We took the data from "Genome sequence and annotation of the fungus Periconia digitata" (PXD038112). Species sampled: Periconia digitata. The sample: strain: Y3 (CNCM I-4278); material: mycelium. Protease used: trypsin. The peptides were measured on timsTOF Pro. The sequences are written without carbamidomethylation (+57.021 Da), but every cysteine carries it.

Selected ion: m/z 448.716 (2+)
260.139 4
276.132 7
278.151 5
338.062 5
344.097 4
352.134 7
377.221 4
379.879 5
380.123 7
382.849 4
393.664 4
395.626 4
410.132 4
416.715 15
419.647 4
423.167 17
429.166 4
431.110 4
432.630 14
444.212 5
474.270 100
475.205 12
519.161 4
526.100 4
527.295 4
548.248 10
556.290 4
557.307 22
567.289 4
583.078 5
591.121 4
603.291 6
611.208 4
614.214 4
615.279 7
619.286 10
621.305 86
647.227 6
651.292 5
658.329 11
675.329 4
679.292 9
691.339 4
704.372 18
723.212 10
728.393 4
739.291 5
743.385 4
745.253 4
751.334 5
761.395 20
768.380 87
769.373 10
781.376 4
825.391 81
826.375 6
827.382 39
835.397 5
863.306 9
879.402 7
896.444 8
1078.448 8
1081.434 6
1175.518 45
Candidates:
- AGFM[Oxidation]PVMK: firm
Molecular formula: C40H65N9O10S2 | Theoretical neutral mass: 895.4296 Da | Cleavages seen: 6 of 7 | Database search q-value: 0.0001 | Precursor neutral mass: 895.417 Da | Order taken from the database: M7-K8
Labelled peaks:
y2-H2O	260.139
b3	276.132
y2	278.151
y3	377.221
b4	423.167
y4	474.270
y5-CH4SO	557.307
b6	619.286
y5	621.305
y6-CH4SO	704.372
y7-CH4SO	761.395
y6	768.380
y7	825.391